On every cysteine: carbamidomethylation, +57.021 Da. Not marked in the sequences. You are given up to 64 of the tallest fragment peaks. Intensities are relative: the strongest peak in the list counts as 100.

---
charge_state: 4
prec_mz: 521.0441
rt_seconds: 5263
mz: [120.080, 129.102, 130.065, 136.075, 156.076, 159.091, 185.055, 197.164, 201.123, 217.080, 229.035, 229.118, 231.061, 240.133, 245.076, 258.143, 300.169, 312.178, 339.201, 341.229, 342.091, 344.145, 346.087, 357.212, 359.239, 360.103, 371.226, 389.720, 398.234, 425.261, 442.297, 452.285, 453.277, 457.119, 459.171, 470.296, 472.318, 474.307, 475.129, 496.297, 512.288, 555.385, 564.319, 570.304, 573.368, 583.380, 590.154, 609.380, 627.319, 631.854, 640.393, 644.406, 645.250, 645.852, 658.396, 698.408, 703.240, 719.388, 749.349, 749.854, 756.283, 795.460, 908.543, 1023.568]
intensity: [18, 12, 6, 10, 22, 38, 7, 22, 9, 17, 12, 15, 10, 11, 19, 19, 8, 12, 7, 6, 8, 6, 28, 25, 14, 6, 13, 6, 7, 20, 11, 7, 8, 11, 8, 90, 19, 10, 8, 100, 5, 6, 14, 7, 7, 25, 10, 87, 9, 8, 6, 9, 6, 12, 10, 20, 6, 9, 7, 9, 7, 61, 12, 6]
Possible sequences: {"KVQLANQIYDLVDRHLR": "90%"}
Modified residues: none
Error: -3.3 ppm
Explained intensity: 14%
From protein: Inhibitor of growth protein 3 (ING3, Q9NXR8)
Residues: 79-95
Taxon: Homo sapiens
Order not shown by the fragments: K1-Y9, V12-R14, H15-R17
Fragment annotation:
136.08  imm(Y)
339.20  b3-NH3
389.72  y6-NH3^2+
398.23  y6^2+
425.26  y3
452.29  b4-NH3
512.29  y8^2+
795.46  y6
908.54  y7
1023.57  y8
Probably mixed in: KEVLLDEDDDLWIALRH, charge 4, m/z 520.77; its peaks: y1 156.08, b2 258.14, y2 312.18, b3 357.21, b4 470.30, y4 496.30, b5 583.38, y5 609.38, b6 698.41

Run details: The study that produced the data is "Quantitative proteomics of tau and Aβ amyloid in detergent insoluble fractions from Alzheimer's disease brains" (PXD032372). The sample originates from Homo sapiens. For digestion, Lys-N was used. Mass spectrometer: Orbitrap Eclipse. Fragmentation method: HCD.